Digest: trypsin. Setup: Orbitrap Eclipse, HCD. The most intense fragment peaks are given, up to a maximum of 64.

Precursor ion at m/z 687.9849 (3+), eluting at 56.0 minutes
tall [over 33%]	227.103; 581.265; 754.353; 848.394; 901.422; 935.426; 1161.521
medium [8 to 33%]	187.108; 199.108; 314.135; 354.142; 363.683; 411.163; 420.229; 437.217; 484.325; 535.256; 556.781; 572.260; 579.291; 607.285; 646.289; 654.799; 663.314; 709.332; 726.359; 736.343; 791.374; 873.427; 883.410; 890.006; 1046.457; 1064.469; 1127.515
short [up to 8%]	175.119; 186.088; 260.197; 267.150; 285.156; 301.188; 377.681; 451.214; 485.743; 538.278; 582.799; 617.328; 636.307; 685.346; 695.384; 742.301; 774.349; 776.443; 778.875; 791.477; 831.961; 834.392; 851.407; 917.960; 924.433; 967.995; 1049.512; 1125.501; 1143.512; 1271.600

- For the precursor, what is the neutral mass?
  It is 2060.933 Da, since (m/z − 1.00728) × 3 gives that value.

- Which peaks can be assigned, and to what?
  581.265: y10++ | 901.422: b8 | 1161.521: y10 | 754.353: b7 | 935.426: y8 | 848.394: y7 | 227.103: int PE | 607.285: b6 | 1064.469: y9 | 873.427: a8 | 572.260: y10-H2O++ | 726.359: a7 | 663.314: y5 | 199.108: int PE-CO | 535.256: y4 | 420.229: y3 | 411.163: b4 | 654.799: y11++ | 314.135: int PES | 883.410: b8-H2O | 736.343: b7-H2O | 354.142: b3 | 646.289: y5-NH3 | 791.374: y6 | 1046.457: y9-H2O | 579.291: a6 | 1127.515: b10 | 1143.512: y10-H2O | 774.349: y6-NH3 | 186.088: int GQ | 260.197: y2 | 451.214: b8++ | 377.681: b7++

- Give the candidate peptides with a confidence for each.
  SEHGPVFFPESGQQDC[Carbamidomethyl]LK, confident

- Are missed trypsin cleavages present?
  There are none.

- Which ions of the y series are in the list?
  y2, y3, y4, y5, y6, y7, y8, y9, y10 and y11.

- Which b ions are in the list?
  b3, b4, b6, b7, b8 and b10.

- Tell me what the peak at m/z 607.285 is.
  The ion observed at m/z 607.285 is b6. It represents the first 6 residues (SEHGPV), charge 1+.